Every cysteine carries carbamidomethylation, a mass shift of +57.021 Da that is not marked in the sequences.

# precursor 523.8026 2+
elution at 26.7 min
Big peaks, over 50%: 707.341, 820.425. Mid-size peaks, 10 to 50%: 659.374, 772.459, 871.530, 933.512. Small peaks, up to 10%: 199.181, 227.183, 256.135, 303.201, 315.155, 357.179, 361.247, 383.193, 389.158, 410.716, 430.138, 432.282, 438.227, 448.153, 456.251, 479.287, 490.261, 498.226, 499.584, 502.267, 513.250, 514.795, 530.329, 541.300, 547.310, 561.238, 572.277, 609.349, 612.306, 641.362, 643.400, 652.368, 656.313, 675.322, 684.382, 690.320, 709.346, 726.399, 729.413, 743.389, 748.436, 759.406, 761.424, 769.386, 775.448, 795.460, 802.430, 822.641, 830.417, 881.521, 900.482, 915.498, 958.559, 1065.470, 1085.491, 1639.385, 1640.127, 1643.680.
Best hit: LLLCDATLK
Conf.: 99%
Modifications: only the fixed ones | Chemical formula: C46H83N11O14S | Calculated mass: 1045.5842 Da | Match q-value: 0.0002 | Measured neutral mass: 1045.591 Da | Order not shown by the fragments: T7-L8
Fragment annotation: 820.425 = y7, 707.341 = y6, 933.512 = y8, 547.310 = y5, 361.247 = y3, 690.320 = y6-NH3, 410.716 = y7^2+, 432.282 = y4, 769.386 = b7-H2O, 900.482 = b8, 915.498 = y8-H2O, 448.153 = CDAT internal, 199.181 = a2, 514.795 = prec-H2O^2+
Further peaks fit a co-eluting peptide: SSVLENIVGK, 2+, precursor 523.30. Ions: 303.201 = y3, 530.329 = y5, 659.374 = y6, 772.459 = y7, 871.530 = y8, 958.559 = y9

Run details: Taxonomy: Phytophthora nicotianae. Sample conditions: material: zoospore flagella membrane fraction; time: zoospore stage; medium: V8 liquid medium, then 2% water agar for 7 days, zoospores released in water; extract: membrane-enriched (Mem-PER), SDS-PAGE gel band in-gel tryptic digest. Peptides were generated by digestion with trypsin. Instrument | timsTOF Pro.